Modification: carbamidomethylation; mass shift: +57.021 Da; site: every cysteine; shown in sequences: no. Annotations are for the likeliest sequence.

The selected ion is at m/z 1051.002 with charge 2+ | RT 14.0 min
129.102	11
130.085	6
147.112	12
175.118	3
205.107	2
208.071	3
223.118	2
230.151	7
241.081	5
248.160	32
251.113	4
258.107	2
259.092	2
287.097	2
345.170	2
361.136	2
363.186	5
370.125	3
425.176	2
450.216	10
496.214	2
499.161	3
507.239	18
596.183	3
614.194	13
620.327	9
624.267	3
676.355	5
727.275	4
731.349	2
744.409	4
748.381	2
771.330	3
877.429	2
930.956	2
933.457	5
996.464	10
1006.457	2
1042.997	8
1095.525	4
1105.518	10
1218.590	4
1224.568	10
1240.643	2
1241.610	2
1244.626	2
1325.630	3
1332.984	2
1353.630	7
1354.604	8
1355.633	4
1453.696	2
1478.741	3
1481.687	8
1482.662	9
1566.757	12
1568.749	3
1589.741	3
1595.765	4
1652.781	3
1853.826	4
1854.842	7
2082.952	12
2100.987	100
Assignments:
147.11,y1
248.16,y2
363.19,y3
450.22,y4
507.24,y5
620.33,y6
748.38,y7
877.43,y8
1006.46,y9
1105.52,y10
744.41,y13^2
930.96,y16^2
241.08,b2
370.13,b3
499.16,b4
614.19,b5
727.28,b6
996.46,b8
1095.53,b9
1224.57,b10
1353.63,b11
1481.69,b12
1853.83,b16
129.10,y1-H2O
130.09,y1-NH3
230.15,y2-H2O
731.35,y7-NH3
1244.63,y11-NH3
596.18,b5-H2O
2100.99,prec
258.11,internal EQ
259.09,internal EE
361.14,internal GSDT
1854.84,b16 iso1
Top hit: (-17.03)-QEEEDLLRVEEQLGSDTK
Certainty: almost certain, 99%
Close rivals: none close
Molecular formula: C87H141N23O37 | Calculated mass: 2099.9859 Da | Intensity explained: 72% | Observed mass: 2099.989 Da | Order taken from the database: Q1-E2, L7-R8

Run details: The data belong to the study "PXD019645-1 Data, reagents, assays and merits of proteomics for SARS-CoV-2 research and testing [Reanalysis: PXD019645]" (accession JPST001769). Proteolysis: trypsin. Measured on Orbitrap Fusion Lumos.